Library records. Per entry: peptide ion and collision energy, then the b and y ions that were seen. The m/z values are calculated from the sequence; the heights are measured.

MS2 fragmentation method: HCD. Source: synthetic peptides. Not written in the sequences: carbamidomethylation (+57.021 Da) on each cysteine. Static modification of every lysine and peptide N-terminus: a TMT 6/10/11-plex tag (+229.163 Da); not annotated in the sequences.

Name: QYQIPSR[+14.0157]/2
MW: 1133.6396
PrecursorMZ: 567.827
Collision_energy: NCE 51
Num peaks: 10
189.135 679 y1
276.167 30 y2
358.229 999 b1
373.219 210 y3
486.303 60 y4
521.292 549 b2
614.362 30 y5
649.351 400 b3
762.435 20 b4
777.425 30 y6

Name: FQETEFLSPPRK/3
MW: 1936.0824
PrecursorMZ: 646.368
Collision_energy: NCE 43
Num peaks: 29
315.218 60 y3^2+
363.745 470 y4^2+
376.276 779 y1
377.239 559 b1
407.261 120 y5^2+
463.803 60 y6^2+
505.297 460 b2
532.377 30 y2
537.337 280 y7^2+
601.858 50 y8^2+
629.430 90 y3
634.340 529 b3
652.382 130 y9^2+
716.904 70 y10^2+
726.482 420 y4
735.387 340 b4
780.933 130 y11^2+
781.414 160 b11^2+
813.514 310 y5
864.430 999 b5
926.598 150 y6
1011.498 400 b6
1073.667 140 y7
1124.583 90 b7
1202.709 80 y8
1211.615 50 b8
1303.757 90 y9
1405.720 40 b10
1432.800 50 y10

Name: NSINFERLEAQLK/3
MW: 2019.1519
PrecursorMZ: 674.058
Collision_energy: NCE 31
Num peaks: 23
344.213 280 b1
376.276 859 y1
431.245 260 b2
465.795 60 y6^2+
489.360 579 y2
543.845 969 y7^2+
545.796 709 b7^2+
602.338 80 b8^2+
617.418 509 y3
658.372 509 b4
666.859 799 b9^2+
681.901 160 y9^2+
688.456 999 y4
702.378 200 b10^2+
738.922 300 y10^2+
766.407 310 b11^2+
795.464 280 y11^2+
805.441 340 b5
817.498 350 y5
822.949 270 b12^2+
838.980 599 y12^2+
930.582 539 y6
934.483 719 b6

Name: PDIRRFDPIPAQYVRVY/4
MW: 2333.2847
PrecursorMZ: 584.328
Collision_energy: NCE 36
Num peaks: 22
182.081 20 y1
377.215 320 b7^3+
409.566 50 b8^3+
434.272 10 b5^2+
437.251 30 y3
442.250 999 b2
447.261 50 b9^3+
479.612 20 b10^3+
498.269 60 y8^2+
503.291 20 b11^3+
536.319 60 y4
545.977 20 b12^3+
565.319 250 b7^2+
613.846 40 b8^2+
631.688 140 y15^3+
670.388 50 b9^2+
699.382 100 y5
754.433 10 b11^2+
827.441 70 y6
898.478 60 y7
995.531 140 y8
1205.668 130 y10

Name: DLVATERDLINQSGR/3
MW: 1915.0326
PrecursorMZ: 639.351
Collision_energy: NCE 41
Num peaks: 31
175.119 579 y1
232.140 150 y2
319.172 210 y3
345.197 819 b1
447.231 200 y4
458.281 869 b2
507.793 140 b7^2+
529.789 370 y9^2+
557.350 999 b3
561.274 739 y5
565.306 869 b8^2+
594.310 60 y10^2+
621.848 430 b9^2+
628.387 759 b4
644.834 60 y11^2+
674.358 539 y6
678.390 290 b10^2+
680.352 140 y12^2+
729.434 270 b5
729.887 130 y13^2+
735.412 420 b11^2+
786.429 709 y14^2+
787.442 759 y7
799.441 150 b12^2+
842.957 50 b13^2+
858.477 220 b6
871.468 160 b14^2+
902.469 480 y8
1058.570 20 y9
1129.605 20 b8
1242.689 20 b9

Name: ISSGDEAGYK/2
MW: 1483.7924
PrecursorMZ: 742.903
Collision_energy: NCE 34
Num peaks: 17
343.254 746 b1
376.276 619 y1
430.286 267 b2
517.318 155 b3
539.339 169 y2
574.340 84 b4
596.361 366 y3
667.398 408 y4
689.367 999 b5
796.440 816 y5
818.409 338 b6
889.446 197 b7
911.467 98 y6
946.468 169 b8
968.489 141 y7
1055.521 141 y8
1142.553 591 y9

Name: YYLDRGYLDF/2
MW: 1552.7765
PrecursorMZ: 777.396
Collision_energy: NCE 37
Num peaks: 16
166.086 80 y1
281.113 100 y2
393.234 250 b1
470.758 150 b5^2+
499.269 50 b6^2+
556.297 250 b2
580.801 140 b7^2+
637.343 170 b8^2+
669.381 230 b3
694.856 999 b9^2+
770.383 380 y6
784.408 529 b4
885.410 60 y7
998.494 110 y8
1160.594 70 b7
1161.557 260 y9

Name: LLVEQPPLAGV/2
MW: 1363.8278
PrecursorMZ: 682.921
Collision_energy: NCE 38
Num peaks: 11
118.086 40 y1
175.108 70 y2
246.145 50 y3
343.254 120 b1
456.282 50 y5
456.338 260 b2
553.334 320 y6
555.407 410 b3
684.449 480 b4
812.508 999 b5
909.561 20 b6

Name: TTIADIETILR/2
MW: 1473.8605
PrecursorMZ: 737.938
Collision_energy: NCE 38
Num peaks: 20
175.119 659 y1
288.203 80 y2
331.218 300 b1
401.287 50 y3
432.266 300 b2
502.335 350 y4
545.350 210 b3
616.387 160 b4
631.377 40 y5
731.414 999 b5
744.461 839 y6
844.498 220 b6
859.488 80 y7
930.525 200 y8
973.540 230 b7
1043.609 100 y9
1074.588 140 b8
1144.657 180 y10
1187.672 50 b9
1300.756 50 b10

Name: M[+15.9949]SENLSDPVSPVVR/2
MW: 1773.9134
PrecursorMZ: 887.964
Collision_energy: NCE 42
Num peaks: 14
175.119 280 y1
274.187 40 y2
377.206 20 b1
470.309 120 y4
557.341 40 y5
656.409 10 y6
707.323 20 b4
753.462 999 y7
868.489 20 y8
955.521 10 y9
1022.466 20 b7
1182.648 10 y11
1311.690 20 y12
1398.722 20 y13

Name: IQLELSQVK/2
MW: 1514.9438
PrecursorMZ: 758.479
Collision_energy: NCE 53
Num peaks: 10
343.254 999 b1
376.276 330 y1
471.313 929 b2
475.344 110 y2
584.397 190 b3
603.403 20 y3
690.435 30 y4
713.440 220 b4
826.524 40 b5
913.556 10 b6

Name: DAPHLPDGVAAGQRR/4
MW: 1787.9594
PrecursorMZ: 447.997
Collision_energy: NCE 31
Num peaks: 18
175.119 50 y1
325.677 539 b4^2+
329.691 10 y6^2+
342.853 100 y10^3+
345.197 30 b1
382.219 50 b5^2+
407.736 440 y8^2+
416.234 240 b2
465.249 110 y9^2+
513.287 310 b3
513.776 999 y10^2+
516.300 10 y4
516.769 20 b8^2+
570.318 150 y11^2+
638.847 20 y12^2+
650.346 180 b4
658.374 30 y6
763.430 20 b5

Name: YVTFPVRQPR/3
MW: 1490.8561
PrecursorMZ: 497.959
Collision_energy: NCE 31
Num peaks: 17
175.119 194 y1
272.172 164 y2
278.669 45 y4^2+
328.204 45 y5^2+
376.730 224 y6^2+
393.234 149 b1
400.230 179 y3
450.264 75 y7^2+
492.302 790 b2
500.788 104 y8^2+
546.824 224 b7^2+
550.322 268 y9^2+
593.350 999 b3
610.853 194 b8^2+
659.379 179 b9^2+
740.418 507 b4
752.453 75 y6

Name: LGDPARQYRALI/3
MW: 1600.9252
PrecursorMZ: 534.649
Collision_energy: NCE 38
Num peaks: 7
132.102 20 y1
245.186 10 y2
343.254 20 b1
400.276 30 b2
515.303 719 b3
544.322 999 y9^2+
763.446 30 y6